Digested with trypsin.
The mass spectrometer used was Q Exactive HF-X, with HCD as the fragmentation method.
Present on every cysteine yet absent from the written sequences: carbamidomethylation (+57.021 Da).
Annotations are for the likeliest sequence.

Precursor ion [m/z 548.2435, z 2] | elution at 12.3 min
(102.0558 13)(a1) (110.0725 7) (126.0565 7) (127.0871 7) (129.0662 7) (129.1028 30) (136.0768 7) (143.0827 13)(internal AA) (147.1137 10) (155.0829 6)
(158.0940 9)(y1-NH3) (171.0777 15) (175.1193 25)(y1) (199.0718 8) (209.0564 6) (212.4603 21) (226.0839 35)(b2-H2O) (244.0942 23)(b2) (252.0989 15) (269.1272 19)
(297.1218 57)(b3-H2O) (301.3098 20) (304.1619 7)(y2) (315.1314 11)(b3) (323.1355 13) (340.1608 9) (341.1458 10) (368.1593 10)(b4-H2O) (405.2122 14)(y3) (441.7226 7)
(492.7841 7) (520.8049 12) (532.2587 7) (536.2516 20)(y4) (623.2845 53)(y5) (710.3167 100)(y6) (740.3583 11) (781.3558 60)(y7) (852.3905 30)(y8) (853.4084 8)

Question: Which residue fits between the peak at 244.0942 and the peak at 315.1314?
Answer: The observed gap, 71.0372, agrees with the residue mass of alanine (A), 71.0371.

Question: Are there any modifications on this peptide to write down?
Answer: No, there is none to report.

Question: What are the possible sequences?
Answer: ENAASSMTER (0.99)

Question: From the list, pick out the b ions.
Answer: b2 and b3.